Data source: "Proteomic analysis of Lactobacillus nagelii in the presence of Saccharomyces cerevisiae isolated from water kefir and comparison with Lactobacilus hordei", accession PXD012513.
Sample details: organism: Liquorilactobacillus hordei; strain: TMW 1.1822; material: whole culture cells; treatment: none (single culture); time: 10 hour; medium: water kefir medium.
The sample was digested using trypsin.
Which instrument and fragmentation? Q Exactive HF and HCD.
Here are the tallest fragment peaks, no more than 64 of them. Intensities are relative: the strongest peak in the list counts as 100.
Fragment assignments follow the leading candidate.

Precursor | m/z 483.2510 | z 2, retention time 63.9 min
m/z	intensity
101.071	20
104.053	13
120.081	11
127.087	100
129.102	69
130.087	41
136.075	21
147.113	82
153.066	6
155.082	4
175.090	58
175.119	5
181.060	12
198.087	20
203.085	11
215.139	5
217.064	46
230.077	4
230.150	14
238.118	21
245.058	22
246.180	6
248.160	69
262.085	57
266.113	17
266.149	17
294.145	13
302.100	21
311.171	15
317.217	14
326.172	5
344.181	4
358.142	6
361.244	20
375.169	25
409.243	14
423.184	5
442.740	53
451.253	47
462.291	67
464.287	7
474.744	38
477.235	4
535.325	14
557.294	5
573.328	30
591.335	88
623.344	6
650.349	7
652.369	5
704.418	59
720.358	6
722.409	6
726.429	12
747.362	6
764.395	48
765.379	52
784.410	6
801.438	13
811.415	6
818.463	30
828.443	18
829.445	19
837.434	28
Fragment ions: 591.335 y5, 147.113 y1, 129.102 y1-H2O, 248.160 y2, 462.291 y4, 704.418 y6, 262.085 b2, 451.253 prec-CH4SO 2+, 130.087 y1-NH3, 474.744 prec-NH3 2+, 573.328 y5-H2O, 818.463 y7, 375.169 b3, 245.058 b2-NH3, 361.244 y3, 198.087 b2-CH4SO, 311.171 b3-CH4SO, 230.150 y2-H2O, 801.438 y7-NH3, 104.053 immonium M, 358.142 b3-NH3, 326.172 int(LET-H2O), 215.139 int(TL), 344.181 int(LET)
Assignment: M[Oxidation]NLETLTK, probability 99%
Mods: oxidation on M1 | Mass error: -2.6 ppm | Share of listed intensity explained: 53% | Bond coverage: 7 of 7 | Organism: Liquorilactobacillus hordei
Apparently also in the isolation window: AMNDAFGIK/2 at m/z 483.74, with 203.085 b2, 317.217 y3, 464.287 y4, 535.325 y5, 650.349 y6, 764.395 y7